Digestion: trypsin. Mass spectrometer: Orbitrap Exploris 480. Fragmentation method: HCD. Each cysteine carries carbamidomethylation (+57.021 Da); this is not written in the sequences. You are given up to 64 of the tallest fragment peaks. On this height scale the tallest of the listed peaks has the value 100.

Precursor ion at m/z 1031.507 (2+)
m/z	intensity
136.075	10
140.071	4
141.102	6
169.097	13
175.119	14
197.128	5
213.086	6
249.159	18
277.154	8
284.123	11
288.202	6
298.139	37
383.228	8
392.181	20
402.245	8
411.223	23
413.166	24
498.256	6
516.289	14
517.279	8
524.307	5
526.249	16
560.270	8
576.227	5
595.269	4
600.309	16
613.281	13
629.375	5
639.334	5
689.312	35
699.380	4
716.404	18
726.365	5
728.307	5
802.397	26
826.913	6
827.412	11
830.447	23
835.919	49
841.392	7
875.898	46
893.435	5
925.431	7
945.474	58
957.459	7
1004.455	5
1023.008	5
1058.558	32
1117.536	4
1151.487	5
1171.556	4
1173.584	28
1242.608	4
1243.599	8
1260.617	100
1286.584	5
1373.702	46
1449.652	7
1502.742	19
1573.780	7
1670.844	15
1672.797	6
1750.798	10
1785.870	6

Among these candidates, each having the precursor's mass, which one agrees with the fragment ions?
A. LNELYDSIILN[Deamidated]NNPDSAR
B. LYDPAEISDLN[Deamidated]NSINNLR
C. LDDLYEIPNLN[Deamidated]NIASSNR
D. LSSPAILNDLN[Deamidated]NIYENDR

B, which is LYDPAEISDLN[Deamidated]NSINNLR. Matches (b and y ions) = 1 for A, 25 for B, 1 for C and 1 for D.

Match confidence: highly likely
Matched peaks:
136.075 Imm-Y
141.102 PA-CO internal
169.097 PA internal
175.119 y1
213.086 DP internal
249.159 a2
277.154 b2
284.123 DPA internal
288.202 y2
298.139 PAE internal
392.181 b3
402.245 y3
411.223 PAEI internal
413.166 DPAE internal
498.256 PAEIS internal
516.289 y4
560.270 b5
613.281 PAEISD internal
629.375 y5
689.312 b6
699.380 y6-NH3
716.404 y6
802.397 b7
826.913 y15-H2O++
827.412 y15-NH3++
830.447 y7
835.919 y15++
893.435 y16++
945.474 y8
1004.455 b9
1058.558 y9
1117.536 b10
1173.584 y10
1242.608 y11-H2O
1243.599 y11-NH3
1260.617 y11
1373.702 y12
1502.742 y13
1573.780 y14
1670.844 y15
1785.870 y16